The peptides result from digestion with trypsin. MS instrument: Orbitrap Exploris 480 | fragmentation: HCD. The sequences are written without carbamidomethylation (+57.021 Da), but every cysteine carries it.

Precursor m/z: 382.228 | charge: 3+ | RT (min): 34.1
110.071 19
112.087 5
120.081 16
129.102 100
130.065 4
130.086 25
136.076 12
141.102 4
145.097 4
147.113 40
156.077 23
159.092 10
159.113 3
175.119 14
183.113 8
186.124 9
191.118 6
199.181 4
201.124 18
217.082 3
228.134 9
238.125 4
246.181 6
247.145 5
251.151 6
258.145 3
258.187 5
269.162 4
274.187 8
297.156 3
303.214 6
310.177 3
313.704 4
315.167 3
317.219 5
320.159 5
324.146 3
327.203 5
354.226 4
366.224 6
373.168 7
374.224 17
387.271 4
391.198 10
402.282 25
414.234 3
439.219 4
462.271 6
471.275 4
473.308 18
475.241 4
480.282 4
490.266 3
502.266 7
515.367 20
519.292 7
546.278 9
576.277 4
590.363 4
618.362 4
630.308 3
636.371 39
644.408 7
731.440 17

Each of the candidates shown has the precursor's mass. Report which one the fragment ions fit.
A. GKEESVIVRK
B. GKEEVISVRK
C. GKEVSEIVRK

C fits best. Tally of matched b and y ions: 9 for A, 6 for B and 13 for C.

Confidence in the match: 0.99
Interpreted peaks:
Imm-R-NH3: 112.09
y1-H2O: 129.10
y1-NH3: 130.09
y1: 147.11
b2: 186.12
y4++: 258.19
b3-H2O: 297.16
y2: 303.21
y5-H2O++: 313.70
b3: 315.17
y6++: 366.22
y3: 402.28
b4: 414.23
y8-H2O++: 471.28
y8++: 480.28
y4: 515.37
b6: 630.31
y5: 644.41
y6: 731.44
Further peaks fit a co-eluting peptide: KYGVAVK, 2+, precursor 382.74. Ions: y2 246.18, y3 317.22, y5 473.31, b5 519.29, b6 618.36, y6 636.37